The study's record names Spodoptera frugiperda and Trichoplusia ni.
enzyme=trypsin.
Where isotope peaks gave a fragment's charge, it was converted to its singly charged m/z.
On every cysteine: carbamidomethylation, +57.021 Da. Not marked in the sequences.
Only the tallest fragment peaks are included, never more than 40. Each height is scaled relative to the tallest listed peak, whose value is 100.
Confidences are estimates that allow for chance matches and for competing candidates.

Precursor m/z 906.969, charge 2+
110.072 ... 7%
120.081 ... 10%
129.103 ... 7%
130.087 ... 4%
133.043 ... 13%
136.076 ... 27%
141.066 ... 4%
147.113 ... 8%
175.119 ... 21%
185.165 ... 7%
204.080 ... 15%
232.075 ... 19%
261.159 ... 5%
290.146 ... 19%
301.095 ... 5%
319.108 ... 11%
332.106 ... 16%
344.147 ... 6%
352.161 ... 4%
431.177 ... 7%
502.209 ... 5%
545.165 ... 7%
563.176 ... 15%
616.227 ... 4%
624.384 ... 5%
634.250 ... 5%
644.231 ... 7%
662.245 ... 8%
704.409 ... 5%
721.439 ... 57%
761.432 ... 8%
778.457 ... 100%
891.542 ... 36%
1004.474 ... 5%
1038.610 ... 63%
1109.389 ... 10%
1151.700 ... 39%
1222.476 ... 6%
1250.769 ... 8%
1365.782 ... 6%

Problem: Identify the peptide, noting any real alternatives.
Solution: CASEDVIFIGPPPAAIR, probability 99%

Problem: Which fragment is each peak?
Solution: 120.081: immonium F | 133.043: a1 | 175.119: y1 | 204.080: a2 | 232.075: b2 | 261.159: internal IF | 301.095: b3-H2O | 319.108: b3 | 344.147: internal EDV | 431.177: internal SEDV | 545.165: b5-H2O | 563.176: b5 | 624.384: y6 | 634.250: a6 | 644.231: b6-H2O | 662.245: b6 | 704.409: y7-NH3 | 721.439: y7 | 761.432: y8-NH3 | 778.457: y8 | 891.542: y9 | 1038.610: y10 | 1151.700: y11 | 1250.769: y12 | 1365.782: y13